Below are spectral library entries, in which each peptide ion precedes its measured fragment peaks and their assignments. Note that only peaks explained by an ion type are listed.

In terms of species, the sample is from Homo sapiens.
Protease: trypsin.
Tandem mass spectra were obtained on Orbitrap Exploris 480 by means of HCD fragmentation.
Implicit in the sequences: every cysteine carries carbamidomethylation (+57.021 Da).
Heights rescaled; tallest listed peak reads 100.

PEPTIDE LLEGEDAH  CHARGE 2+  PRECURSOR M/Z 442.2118
110.0712;23 immonium H
156.0770;100 y1
187.0727;4 int. EG
199.1806;95 a2
209.1042;4 y2-H2O
215.1398;7 int. LE-CO
227.1138;33 y2
227.1759;25 b2
243.1332;7 int. LE
302.0995;7 int. GED
342.1397;15 y3
431.1418;4 int. EGED
471.1855;4 y4
510.1957;3 y5-H2O
528.2041;30 y5
639.2393;32 y6-H2O
657.2488;42 y6
770.3358;16 y7
Match probability: 99%